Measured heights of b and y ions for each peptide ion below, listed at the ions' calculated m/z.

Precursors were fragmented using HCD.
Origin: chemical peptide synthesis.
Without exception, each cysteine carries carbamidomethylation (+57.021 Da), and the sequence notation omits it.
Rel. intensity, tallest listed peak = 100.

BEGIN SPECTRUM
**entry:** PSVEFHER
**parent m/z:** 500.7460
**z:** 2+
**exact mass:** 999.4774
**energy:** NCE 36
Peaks
#1 175.119(53) y1
#2 185.092(42) b2
#3 284.160(4) b3
#4 294.648(4) y4^2
#5 304.162(10) y2
#6 359.169(1) y5^2
#7 408.704(4) y6^2
#8 413.203(5) b4
#9 441.220(20) y3
#10 452.220(2) y7^2
#11 588.289(62) y4
#12 717.331(67) y5
#13 816.400(48) y6
#14 903.432(100) y7
END SPECTRUM

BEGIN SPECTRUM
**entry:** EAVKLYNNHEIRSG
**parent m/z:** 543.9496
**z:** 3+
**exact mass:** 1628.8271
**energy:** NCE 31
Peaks
#1 201.087(36) b2
#2 300.155(3) b3
#3 319.172(9) y3
#4 349.683(30) y6^2
#5 406.704(12) y7^2
#6 432.257(46) y4
#7 463.726(14) y8^2
#8 541.334(5) b5
#9 545.257(56) y9^2
#10 561.299(63) y5
#11 599.796(9) b10^2
#12 601.799(97) y10^2
#13 665.847(100) y11^2
#14 698.358(20) y6
#15 715.381(40) y12^2
#16 750.900(8) y13^2
#17 812.401(10) y7
#18 926.444(9) y8
#19 932.484(4) b8
#20 1089.507(5) y9
END SPECTRUM

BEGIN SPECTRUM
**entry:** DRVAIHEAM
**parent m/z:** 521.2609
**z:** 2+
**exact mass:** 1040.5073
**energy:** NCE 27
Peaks
#1 150.058(9) y1
#2 221.095(6) y2
#3 272.135(1) b2
#4 346.696(43) b6^2
#5 350.138(4) y3
#6 411.217(100) b7^2
#7 442.241(2) b4
#8 446.735(75) b8^2
#9 463.747(12) y8^2
#10 487.197(10) y4
#11 555.325(23) b5
#12 692.384(22) b6
#13 770.387(2) y7
#14 821.426(5) b7
#15 892.464(1) b8
END SPECTRUM